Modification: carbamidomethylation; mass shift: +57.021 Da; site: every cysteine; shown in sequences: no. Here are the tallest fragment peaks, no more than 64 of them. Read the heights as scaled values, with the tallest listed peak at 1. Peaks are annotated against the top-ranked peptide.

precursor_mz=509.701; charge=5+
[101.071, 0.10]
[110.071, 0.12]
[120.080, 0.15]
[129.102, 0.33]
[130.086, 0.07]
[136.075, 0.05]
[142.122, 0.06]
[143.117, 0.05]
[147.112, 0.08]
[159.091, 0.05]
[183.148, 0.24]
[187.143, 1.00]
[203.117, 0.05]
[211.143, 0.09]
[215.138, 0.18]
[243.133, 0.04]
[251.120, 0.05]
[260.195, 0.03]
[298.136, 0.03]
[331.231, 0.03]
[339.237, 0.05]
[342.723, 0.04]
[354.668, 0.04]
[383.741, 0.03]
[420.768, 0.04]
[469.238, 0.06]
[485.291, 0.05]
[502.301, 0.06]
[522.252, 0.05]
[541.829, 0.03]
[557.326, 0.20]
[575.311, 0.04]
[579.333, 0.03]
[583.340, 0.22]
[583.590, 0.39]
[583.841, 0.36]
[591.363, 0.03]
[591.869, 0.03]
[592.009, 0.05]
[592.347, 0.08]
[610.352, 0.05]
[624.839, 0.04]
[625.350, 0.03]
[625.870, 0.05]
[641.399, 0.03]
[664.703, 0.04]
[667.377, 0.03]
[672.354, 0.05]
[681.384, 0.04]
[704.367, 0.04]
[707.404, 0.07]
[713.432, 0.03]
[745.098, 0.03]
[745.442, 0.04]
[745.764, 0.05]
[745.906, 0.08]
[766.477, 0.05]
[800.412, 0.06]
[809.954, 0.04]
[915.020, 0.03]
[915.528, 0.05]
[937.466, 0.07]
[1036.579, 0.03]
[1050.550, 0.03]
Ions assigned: 147.11 [y1], 260.20 [y2], 331.23 [y3], 557.33 [y5], 672.35 [y6], 800.41 [y7], 937.47 [y8], 469.24 [y8^2], 1050.55 [y9], 575.31 [y10^2], 624.84 [y11^2], 681.38 [y12^2], 745.91 [y13^2], 809.95 [y14^2], 915.02 [y16^2], 610.35 [y16^3], 664.70 [y17^3], 707.40 [y18^3], 745.10 [y19^3], 215.14 [b2], 592.35 [b10^2], 129.10 [y1-H2O], 130.09 [y1-NH3], 583.34 [b10-H2O^2], 583.84 [b10-NH3^2], 187.14 [a2], 183.15 [int. IP-CO], 211.14 [int. IP], 243.13 [int. EI], 298.14 [int. PEA], 339.24 [int. PIK], 502.30 [int. PIKY], 101.07 [imm Q], 110.07 [imm H], 136.08 [imm Y], 915.53 [y16^2 iso1]
Best candidate: TIPIKYPLKEIVVIHQDPEALK (99%)
PTMs: none; Calculated mass: 2543.4727 Da; Backbone bonds with an ion: 18 of 21; Source protein: Isoleucine--tRNA ligase, cytoplasmic (IARS1, P41252); Organism: Homo sapiens; Observed mass: 2543.469 Da

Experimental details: Sample organism: Homo sapiens. The sample: extract: whole proteome; method: triplex SILAC (light/medium/heavy), basic reversed-phase fractionation, Q Exactive; silac mix: light lenalidomide 1 uM, medium lenalidomide 10 uM, heavy DMSO; fraction: 21. The proteins underwent trypsin digestion. Fragmentation mode: HCD.